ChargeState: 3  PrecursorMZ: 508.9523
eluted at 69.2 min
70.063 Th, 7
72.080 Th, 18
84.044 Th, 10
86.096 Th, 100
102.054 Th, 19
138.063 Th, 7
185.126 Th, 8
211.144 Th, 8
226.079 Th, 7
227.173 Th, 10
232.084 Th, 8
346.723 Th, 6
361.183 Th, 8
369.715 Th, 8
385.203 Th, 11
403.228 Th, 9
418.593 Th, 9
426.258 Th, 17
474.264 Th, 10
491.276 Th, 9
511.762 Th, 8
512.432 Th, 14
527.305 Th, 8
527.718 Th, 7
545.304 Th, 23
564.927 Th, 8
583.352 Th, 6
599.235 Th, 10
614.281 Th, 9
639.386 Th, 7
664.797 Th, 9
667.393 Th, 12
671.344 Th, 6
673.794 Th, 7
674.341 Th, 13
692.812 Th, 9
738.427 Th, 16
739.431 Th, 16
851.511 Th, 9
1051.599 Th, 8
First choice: HFVVLAALEALADR
Reliability: 90%
Competing matches: n/a
Mods: none | Calculated monoisotopic mass: 1523.8460 Da | Mass error: -7.2 ppm | Bond coverage: 6 of 13 | Protein match: Pyruvate dehydrogenase E1 component (aceE, Q88QZ5) | Protein positions: 841-854
Peaks accounted for:
361.183	y3+
474.264	y4+
545.304	y5+
674.341	y6+
667.393	b6+
738.427	b7+
369.715	b7++
851.511	b8+
426.258	b8++
1051.599	b10+
185.126	int. LA
72.080	immonium V
84.044	immonium E-H2O
86.096	immonium L/I
102.054	immonium E

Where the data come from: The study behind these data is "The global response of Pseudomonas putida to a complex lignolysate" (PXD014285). The specimen is from Pseudomonas putida KT2440. Pseudomonas putida KT2440 was grown on a lignin-derived liquor from sorghum biomass (BCD liquor) and on a model aromatic compound to compare global protein responses. Proteomics of cell pellets was compared across culture conditions and growth times. Sample details: strain: KT2440; material: cell pellet; time: 10 hours. The protease here was trypsin. The instrument was 6550 iFunnel Q-TOF LC/MS.